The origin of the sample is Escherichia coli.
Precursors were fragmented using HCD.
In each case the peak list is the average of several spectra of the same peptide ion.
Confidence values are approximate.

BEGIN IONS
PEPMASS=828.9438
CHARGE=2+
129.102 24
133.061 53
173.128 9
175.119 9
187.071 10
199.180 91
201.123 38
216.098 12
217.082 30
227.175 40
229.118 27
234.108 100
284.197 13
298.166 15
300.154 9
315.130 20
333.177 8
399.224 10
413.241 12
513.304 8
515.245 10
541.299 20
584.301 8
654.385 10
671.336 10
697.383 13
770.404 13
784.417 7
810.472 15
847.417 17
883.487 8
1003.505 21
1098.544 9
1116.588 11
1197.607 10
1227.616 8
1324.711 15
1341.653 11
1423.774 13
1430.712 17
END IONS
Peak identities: y1 +N (133.061), y2 +T (234.108), y3 +V (333.177), y7 (847.417), y9 +GV (1003.505), y10 +L (1116.588), y13 +GEQ (1430.712), b2 +II (227.175), b3 +G (284.197), b4 +E (413.241), b5 +Q (541.299), b6 +L (654.385), b8 +GV (810.472), b12 (1324.711), b13 +V (1423.774), y2-H2O (216.098), y2-NH3 (217.082), y11-NH3 (1227.616), a2 (199.180), a5 (513.304), internal VT-CO (173.128), internal GE (187.071), internal VT (201.123), internal EV (229.118), internal IGE (300.154), internal GEQ (315.130), internal KQEE (515.245)
Best hit: IIGEQLGVKQEEVTN (99%)
Molecular formula: C71H121N19O26; Intensity explained: 81%; Protein match: Acyl carrier protein (acpP, P0A6A8); Location: 11-25; Organism: Escherichia coli